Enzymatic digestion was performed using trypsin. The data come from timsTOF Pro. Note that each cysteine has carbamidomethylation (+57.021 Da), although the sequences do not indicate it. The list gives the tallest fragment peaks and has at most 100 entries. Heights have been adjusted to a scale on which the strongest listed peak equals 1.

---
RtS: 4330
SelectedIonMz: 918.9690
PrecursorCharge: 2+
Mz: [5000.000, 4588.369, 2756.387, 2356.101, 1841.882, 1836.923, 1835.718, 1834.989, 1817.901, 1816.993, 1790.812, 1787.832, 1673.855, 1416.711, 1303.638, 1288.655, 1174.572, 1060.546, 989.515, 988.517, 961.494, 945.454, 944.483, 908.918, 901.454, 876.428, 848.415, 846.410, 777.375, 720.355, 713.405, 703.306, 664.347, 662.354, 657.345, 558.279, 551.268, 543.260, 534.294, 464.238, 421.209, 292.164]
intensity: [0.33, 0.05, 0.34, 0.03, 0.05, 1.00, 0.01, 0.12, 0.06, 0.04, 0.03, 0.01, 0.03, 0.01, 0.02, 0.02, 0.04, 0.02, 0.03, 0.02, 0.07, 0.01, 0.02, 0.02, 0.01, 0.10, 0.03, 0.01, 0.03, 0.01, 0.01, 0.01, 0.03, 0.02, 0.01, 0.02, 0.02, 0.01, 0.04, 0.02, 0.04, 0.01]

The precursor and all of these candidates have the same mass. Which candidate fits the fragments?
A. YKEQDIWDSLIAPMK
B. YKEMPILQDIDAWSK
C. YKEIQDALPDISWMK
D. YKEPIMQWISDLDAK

C fits best.

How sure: secure
Peak identities:
464.24  y3
551.27  y4
664.35  y5
876.43  y7
989.52  y8
1060.55  y9
1303.64  y11
1416.71  y12
1673.86  y14
292.16  b2
421.21  b3
534.29  b4
662.35  b5
777.38  b6
848.42  b7
961.49  b8
944.48  b8-NH3
1836.92  prec